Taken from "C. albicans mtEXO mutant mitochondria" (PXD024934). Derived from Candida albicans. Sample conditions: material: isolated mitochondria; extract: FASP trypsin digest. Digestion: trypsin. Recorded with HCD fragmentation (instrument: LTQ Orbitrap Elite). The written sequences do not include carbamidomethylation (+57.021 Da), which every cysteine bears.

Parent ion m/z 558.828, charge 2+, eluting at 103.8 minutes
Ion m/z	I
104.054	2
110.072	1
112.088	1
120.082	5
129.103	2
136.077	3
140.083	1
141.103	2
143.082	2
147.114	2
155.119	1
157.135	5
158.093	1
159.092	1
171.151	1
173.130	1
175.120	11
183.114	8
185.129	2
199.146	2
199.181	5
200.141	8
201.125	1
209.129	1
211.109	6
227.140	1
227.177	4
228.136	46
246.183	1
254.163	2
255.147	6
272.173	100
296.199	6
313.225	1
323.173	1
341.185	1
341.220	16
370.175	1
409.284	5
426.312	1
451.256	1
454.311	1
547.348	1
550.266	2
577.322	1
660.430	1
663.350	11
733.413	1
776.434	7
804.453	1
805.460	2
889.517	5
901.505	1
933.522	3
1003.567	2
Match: LNLILYDPR
Conf.: 99%
Modifications: none | Chemical formula: C52H85N13O14 | Theoretical neutral mass: 1115.6339 Da | Intensity explained: 77% | From protein: Large ribosomal subunit protein bL33m (CAALFM_C306240CA, A0A1D8PKF3) | Residues: 34-42 | Organism: Candida albicans
Peak labels: 272.173: y2, 228.136: b2, 341.220: b3, 663.350: y5, 175.120: y1, 200.141: a2, 776.434: y6, 211.109: b2-NH3, 255.147: y2-NH3, 199.181: LI-CO internal, 889.517: y7, 227.177: LI internal, 136.077: immonium Y, 550.266: y4, 254.163: y2-H2O, 1003.567: y8, 158.093: y1-NH3, 323.173: y5-H2O++, 313.225: a3, 370.175: y3-NH3, 112.088: immonium R-NH3